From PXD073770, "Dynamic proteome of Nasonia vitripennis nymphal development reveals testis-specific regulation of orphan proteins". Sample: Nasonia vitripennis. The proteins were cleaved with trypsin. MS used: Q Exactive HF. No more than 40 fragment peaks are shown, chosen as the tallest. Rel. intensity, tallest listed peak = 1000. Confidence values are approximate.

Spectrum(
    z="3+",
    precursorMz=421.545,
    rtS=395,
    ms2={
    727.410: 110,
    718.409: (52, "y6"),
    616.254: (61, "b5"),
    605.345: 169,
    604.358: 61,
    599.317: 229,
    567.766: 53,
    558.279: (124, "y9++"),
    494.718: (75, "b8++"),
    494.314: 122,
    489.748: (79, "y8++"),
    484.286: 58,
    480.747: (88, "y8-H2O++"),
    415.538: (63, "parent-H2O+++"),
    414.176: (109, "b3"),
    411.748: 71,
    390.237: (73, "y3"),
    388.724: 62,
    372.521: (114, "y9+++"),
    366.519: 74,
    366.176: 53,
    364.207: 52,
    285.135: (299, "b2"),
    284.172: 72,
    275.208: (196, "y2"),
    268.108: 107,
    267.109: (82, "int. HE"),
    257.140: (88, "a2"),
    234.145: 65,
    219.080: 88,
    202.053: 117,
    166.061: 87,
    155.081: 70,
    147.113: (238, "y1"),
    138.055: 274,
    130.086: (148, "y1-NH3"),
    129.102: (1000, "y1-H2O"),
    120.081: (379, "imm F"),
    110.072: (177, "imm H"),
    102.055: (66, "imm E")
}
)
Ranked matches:
- FHEMAEKDKK 0.99
Molecular formula: C55H87N15O17S | Backbone bonds with an ion: 8 of 9